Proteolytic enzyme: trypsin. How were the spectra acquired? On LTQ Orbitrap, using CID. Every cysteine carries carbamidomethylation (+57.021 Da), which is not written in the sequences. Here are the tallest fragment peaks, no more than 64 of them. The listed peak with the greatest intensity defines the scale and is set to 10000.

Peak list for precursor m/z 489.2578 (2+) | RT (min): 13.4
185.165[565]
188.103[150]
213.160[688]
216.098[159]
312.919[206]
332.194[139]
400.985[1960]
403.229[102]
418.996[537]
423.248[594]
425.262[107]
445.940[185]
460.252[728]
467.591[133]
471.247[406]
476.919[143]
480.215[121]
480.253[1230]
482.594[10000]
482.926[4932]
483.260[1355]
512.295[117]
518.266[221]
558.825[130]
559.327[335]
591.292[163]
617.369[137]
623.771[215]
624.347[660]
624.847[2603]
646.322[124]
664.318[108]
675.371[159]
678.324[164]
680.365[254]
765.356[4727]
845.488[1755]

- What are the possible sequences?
  VISSMGAANK (prob. 99%)

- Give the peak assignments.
  a2 at 185.17; b2 at 213.16; y3 at 332.19; y4 at 403.23; y5 at 460.25; prec-H2O 2+ at 480.25; b5 at 518.27; y6 at 591.29; b7 at 646.32; y7 at 678.32; y8 at 765.36

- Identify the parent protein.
  tRNA threonylcarbamoyladenosine dehydratase (T(6)A37 dehydratase) (tcdA, A0A0U1MMC9), residues 142 to 151; number of other genes with the same peptide: 4.

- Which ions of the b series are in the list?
  b2, b5 and b7.

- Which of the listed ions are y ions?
  y3, y4, y5, y6, y7 and y8.

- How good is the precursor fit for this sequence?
  m/z (calc) = 489.2579; error = -0.1 ppm.